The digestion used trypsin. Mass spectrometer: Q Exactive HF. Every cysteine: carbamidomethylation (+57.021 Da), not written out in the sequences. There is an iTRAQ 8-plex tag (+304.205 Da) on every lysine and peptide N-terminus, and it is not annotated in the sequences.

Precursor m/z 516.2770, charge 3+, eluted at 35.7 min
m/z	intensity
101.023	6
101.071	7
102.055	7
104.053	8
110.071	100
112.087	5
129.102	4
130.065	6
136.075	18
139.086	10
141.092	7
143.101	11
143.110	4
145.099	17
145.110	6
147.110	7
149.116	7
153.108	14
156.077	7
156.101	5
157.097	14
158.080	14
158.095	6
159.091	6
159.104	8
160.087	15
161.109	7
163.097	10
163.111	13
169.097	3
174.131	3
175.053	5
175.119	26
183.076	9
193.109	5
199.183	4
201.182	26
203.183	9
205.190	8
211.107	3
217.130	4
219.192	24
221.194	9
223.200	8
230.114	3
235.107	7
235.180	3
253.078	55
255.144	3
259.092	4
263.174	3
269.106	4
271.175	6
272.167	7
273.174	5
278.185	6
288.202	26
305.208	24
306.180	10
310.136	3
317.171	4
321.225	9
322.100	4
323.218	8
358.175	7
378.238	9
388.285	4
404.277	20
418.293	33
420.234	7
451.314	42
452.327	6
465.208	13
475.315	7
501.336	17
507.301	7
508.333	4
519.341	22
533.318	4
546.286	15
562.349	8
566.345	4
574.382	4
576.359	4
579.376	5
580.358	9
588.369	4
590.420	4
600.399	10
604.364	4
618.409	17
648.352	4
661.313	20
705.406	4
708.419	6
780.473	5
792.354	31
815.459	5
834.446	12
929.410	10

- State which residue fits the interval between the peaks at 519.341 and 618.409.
  Measured gap 99.068 versus residue mass 99.068: a match to valine (V).

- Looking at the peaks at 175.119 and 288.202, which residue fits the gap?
  The residue mass of leucine or isoleucine (L/I) is 113.084, which matches the gap of 113.083.

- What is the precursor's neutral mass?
  Using (m/z − 1.00728) × 3, the mass is 1545.809 Da.

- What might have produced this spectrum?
  #1 LTVHMDEELR: 0.99

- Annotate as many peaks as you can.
  175.119: y1 +R, 288.202: y2 +L, 546.286: y4 +EE, 661.313: y5 +D, 792.354: y6 +M, 929.410: y7 +H, 465.208: y7^2, 418.293: b1 +L, 519.341: b2 +T, 618.409: b3 +V, 378.238: b4^2 +H, 271.175: y2-NH3, 501.336: b2-H2O, 600.399: b3-H2O, 590.420: a3, 102.055: Imm-E, 104.053: Imm-M, 110.071: Imm-H, 112.087: Imm-R-NH3

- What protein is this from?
  Cell morphogenesis protein N-terminal domain-containing protein (C7M84_018907, A0A3R7PEJ1), residues 686 to 695.

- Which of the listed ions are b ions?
  b1, b2, b3 and b4.